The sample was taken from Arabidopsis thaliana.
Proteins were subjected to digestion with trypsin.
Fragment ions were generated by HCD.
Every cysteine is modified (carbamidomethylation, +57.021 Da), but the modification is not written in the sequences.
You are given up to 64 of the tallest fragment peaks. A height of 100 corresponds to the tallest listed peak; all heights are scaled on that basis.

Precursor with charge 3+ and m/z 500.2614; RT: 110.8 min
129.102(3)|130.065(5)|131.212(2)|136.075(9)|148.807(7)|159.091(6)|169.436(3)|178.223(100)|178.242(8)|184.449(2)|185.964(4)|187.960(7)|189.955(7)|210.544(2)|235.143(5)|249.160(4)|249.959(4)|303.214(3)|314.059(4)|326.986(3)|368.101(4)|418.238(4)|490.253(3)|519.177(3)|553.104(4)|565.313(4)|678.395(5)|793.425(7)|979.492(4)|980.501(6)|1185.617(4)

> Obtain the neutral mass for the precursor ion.
Using (m/z − 1.00728) × 3, the mass is 1497.762 Da.

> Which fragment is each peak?
129.102 is y1-H2O, 136.075 is Imm-Y, 159.091 is Imm-W, 303.214 is y2, 418.238 is y3, 490.253 is y7++, 565.313 is y4, 678.395 is y5, 793.425 is y6, 979.492 is y7

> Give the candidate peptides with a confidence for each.
  GSLYVWDLFN(+0.98)RK, high

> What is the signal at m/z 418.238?
The identity of the m/z 418.238 peak is y3: the last 3 residues (NRK), charge 1+.

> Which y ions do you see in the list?
y2, y3, y4, y5, y6 and y7.

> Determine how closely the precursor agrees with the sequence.
By calculation the m/z is 500.2611, which means an error of +0.5 ppm.

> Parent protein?
Protein HIRA (HIRA, Q9LXN4), residues 712 to 723; the same sequence is also encoded elsewhere (other genes: 1).